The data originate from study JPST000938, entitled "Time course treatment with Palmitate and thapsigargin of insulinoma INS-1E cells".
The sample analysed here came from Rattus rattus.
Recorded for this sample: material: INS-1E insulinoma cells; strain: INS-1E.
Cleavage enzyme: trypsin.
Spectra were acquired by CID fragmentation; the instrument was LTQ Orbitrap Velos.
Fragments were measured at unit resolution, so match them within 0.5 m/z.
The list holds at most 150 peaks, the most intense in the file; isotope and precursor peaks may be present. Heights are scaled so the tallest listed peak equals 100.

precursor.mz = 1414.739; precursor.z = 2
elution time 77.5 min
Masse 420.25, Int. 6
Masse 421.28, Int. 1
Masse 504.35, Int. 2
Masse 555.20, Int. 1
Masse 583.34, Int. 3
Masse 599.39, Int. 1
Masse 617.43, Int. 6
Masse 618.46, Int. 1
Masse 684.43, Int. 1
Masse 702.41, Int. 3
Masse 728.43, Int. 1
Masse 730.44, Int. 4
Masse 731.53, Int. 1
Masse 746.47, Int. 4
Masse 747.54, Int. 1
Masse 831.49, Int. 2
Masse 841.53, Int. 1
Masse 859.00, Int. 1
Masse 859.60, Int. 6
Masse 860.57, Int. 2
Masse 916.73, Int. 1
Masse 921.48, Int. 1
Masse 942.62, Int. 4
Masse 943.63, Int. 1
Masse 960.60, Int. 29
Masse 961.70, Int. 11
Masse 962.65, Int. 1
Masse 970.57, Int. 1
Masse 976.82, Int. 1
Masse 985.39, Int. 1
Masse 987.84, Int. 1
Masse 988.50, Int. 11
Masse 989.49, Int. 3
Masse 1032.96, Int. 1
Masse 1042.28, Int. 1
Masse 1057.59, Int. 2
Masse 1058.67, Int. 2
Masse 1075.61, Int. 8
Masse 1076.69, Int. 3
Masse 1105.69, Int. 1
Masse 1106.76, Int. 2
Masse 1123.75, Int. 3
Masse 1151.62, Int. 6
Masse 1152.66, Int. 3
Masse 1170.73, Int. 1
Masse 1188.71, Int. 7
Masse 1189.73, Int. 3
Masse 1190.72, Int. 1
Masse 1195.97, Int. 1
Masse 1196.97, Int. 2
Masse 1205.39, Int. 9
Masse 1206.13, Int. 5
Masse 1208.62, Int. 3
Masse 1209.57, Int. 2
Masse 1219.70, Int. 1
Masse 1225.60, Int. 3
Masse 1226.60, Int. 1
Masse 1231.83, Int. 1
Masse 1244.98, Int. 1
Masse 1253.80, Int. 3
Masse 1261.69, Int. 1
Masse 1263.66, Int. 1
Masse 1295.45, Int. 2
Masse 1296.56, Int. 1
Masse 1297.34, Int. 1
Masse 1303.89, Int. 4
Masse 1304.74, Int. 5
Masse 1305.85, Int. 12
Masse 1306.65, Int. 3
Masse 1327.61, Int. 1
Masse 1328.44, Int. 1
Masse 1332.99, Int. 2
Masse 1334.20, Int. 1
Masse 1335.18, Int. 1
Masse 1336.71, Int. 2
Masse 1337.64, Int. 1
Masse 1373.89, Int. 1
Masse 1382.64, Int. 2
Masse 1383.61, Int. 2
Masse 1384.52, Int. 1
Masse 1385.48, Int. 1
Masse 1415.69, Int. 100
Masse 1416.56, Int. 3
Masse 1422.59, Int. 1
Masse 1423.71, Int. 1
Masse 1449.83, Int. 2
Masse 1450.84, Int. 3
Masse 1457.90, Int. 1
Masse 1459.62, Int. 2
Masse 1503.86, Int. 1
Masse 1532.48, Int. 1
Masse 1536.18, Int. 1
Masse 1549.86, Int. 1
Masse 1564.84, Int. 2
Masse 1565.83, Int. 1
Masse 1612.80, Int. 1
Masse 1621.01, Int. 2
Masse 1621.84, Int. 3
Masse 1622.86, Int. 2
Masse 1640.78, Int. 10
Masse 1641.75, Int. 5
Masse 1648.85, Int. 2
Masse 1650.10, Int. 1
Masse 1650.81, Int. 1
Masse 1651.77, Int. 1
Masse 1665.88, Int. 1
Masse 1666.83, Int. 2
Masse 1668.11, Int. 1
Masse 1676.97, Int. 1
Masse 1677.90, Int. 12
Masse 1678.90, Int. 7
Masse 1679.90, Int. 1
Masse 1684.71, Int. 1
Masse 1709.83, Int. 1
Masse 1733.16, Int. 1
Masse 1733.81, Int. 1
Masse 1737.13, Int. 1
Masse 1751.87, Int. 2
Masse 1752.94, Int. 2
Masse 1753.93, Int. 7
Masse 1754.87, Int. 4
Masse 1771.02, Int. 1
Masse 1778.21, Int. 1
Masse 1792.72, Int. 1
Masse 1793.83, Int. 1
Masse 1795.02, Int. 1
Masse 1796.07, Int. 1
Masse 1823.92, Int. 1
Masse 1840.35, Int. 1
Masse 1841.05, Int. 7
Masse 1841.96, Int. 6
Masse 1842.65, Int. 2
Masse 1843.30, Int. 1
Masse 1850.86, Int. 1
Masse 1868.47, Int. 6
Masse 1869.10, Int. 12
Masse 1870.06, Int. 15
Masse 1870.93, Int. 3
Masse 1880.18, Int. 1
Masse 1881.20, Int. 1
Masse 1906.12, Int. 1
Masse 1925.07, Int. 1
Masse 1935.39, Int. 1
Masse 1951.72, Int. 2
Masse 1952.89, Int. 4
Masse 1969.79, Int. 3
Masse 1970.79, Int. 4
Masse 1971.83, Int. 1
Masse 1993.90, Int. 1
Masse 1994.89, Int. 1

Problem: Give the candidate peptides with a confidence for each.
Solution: (itraq8)-DYFEEYGK(itraq8)IDTIEIITDR 0.99

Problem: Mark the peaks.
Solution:
- y4, 504.35
- y5, 617.43
- y6, 746.47
- y8, 960.60
- y9, 1075.61
- y10, 1188.71
- y11, 1621.01
- y12, 1677.90
- y13, 1841.05
- y16²⁺, 1123.75
- y17²⁺, 1205.39
- b1, 420.25
- b2, 583.34
- b3, 730.44
- b5, 988.50
- b6, 1151.62
- b7, 1208.62
- b8, 1640.78
- b9, 1753.93
- b10, 1869.10
- y5-H2O, 599.39
- y6-H2O, 728.43
- y8-H2O, 942.62
- y9-H2O, 1057.59
- y10-H2O, 1170.73
- b5-H2O, 970.57
- a3, 702.41
- a4, 831.49
- a8, 1612.80
- b1 isotope, 421.28
- y5 isotope, 618.46
- b3 isotope, 731.53
- y6 isotope, 747.54
- y8-H2O isotope, 943.63
- y8 isotope, 961.70
- b5 isotope, 989.49
- y9-H2O isotope, 1058.67
- y9 isotope, 1076.69
- b6 isotope, 1152.66
- y10 isotope, 1189.73
- b7 isotope, 1209.57
- b8 isotope, 1641.75
- y12 isotope, 1678.90
- b9 isotope, 1754.87
- y13 isotope, 1841.96
- b10 isotope, 1870.06

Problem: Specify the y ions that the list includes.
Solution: y4, y5, y6, y8, y9, y10, y11, y12, y13, y16 and y17.